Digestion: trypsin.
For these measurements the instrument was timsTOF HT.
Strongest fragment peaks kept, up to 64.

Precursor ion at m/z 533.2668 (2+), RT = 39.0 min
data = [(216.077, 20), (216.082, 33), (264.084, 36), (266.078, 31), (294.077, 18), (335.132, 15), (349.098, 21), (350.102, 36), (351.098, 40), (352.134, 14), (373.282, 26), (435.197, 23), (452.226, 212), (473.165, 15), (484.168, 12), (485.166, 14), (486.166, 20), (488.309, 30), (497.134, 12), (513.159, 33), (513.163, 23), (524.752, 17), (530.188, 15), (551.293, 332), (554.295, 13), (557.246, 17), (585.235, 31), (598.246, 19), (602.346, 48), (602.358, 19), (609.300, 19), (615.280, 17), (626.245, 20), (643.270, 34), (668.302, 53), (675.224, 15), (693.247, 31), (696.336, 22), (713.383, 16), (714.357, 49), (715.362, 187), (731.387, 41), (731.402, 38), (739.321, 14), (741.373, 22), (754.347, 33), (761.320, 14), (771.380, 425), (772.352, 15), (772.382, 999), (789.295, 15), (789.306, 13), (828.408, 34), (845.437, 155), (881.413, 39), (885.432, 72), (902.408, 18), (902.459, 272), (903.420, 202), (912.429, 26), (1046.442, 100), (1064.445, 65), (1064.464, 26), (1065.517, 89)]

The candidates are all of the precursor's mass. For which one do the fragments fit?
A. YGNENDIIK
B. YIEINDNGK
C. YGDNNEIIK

A. Matching the b and y ions to the spectrum gives 8 for A, 1 for B and 4 for C.

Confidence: high, 99%
Peak annotations: b3 at 335.13, y3 at 373.28, y4 at 488.31, precursor-NH3++ at 524.75, y5 at 602.35, b6 at 693.25, y6-H2O at 713.38, y6 at 731.39, b7-NH3 at 789.31, y7-NH3 at 828.41, y7 at 845.44, y8-NH3 at 885.43, y8 at 902.46, precursor at 1065.52